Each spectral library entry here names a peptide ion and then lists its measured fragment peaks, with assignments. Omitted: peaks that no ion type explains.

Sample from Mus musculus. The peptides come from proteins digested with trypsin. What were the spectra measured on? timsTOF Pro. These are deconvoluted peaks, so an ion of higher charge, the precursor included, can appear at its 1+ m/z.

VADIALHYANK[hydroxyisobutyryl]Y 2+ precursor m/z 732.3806
	286.139(5.8) (b3)
	396.213(26.3) (y2)
	442.265(3.9) (a5)
	470.268(6.4) (b5)
	492.246(3.3) (y3-H2O)
	493.229(5.6) (y3-NH3)
	510.259(13.5) (y3)
	525.775(2.7) (b10-H2O++)
	583.346(2.8) (b6)
	720.404(14.0) (b7)
	744.357(5.3) (y5)
	864.391(7.5) (y6-NH3)
	881.414(13.4) (y6)
	883.471(7.4) (b8)
	954.504(35.4) (b9)
	977.466(5.0) (y7-NH3)
	994.501(7.9) (y7)
	1048.519(5.1) (y8-NH3)
	1065.540(18.6) (y8)
	1068.549(50.4) (b10)
	1254.680(14.9) (a11)
	1265.665(19.9) (b11-NH3)
	1282.678(100.0) (b11)
	1293.637(5.3) (y10)
	1346.672(6.0) (y11-H2O)
	1463.763(77.3) (p)
Certainty: 90%

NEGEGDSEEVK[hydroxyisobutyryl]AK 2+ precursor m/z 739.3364
	244.091(1.2) (b2)
	430.158(2.8) (b4)
	432.281(2.1) (y3)
	584.199(1.2) (b6-H2O)
	660.394(1.2) (y5)
	689.243(1.1) (b7)
	876.475(2.5) (y7)
	1046.384(1.1) (b10)
	1048.523(5.6) (y9)
	1216.568(2.1) (y11-H2O)
	1234.583(3.6) (y11)
	1260.519(2.4) (b11)
	1363.621(3.3) (y12)
	1477.669(100.0) (p)
Certainty: 90%

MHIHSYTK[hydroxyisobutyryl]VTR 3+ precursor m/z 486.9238
	375.234(3.9) (y3)
	385.177(1.4) (b6++)
	480.917(2.9) (p-H2O+++)
	588.267(1.2) (b5-H2O)
	589.365(5.7) (y4)
	592.305(1.0) (b9++)
	690.413(9.9) (y5)
	853.478(1.6) (y6)
	940.509(1.3) (y7)
	1084.526(3.2) (b8)
	1327.715(10.5) (y10)
	1458.754(100.0) (p)
Certainty: 90%

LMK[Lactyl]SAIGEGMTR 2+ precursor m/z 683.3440
	445.250(1.6) (b3)
	585.306(1.2) (b5-H2O)
	603.319(1.9) (b5)
	650.293(3.5) (y6)
	716.409(1.2) (b6)
	763.377(3.3) (y7)
	834.415(2.5) (y8)
	921.446(5.2) (y9)
	1121.562(7.3) (y10)
	1252.595(5.3) (y11)
	1365.681(100.0) (p)
Certainty: 90%